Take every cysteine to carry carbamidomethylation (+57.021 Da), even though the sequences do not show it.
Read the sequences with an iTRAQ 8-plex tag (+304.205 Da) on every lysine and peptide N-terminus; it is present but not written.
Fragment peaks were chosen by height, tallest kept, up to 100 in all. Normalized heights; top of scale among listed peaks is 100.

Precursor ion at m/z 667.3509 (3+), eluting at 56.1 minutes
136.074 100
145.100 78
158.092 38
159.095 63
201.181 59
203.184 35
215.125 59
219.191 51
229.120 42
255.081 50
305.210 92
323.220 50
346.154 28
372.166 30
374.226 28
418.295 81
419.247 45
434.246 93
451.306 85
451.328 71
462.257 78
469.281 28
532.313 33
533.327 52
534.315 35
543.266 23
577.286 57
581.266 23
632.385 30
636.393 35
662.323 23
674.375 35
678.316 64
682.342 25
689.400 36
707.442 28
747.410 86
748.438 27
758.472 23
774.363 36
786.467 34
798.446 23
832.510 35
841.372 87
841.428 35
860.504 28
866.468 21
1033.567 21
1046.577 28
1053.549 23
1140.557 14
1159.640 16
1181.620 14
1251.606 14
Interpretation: EVVDIADLYTDVMGR
Reliability: 0.99
Other contenders: nothing close
Molecular formula: C80[13C]7H142N21[15N]O29S
Theoretical neutral mass: 1999.0239 Da
Precursor error: +3.5 ppm
Intensity explained: 35%
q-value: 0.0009
Observed mass: 1999.031 Da
Fragment annotation:
  136.074 immonium Y
  158.092 y1-NH3
  305.210 tag ion
  346.154 y3-NH3
  462.257 y4
  533.327 b2
  577.286 y5
  632.385 b3
  678.316 y6
  747.410 b4
  832.510 a5
  841.372 y7
  860.504 b5
  1046.577 b7
  1140.557 y10
  1159.640 b8

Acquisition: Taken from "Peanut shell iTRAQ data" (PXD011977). Source species: Arachis hypogaea. The enzyme used for digestion was trypsin. MS/MS acquired on TripleTOF 5600.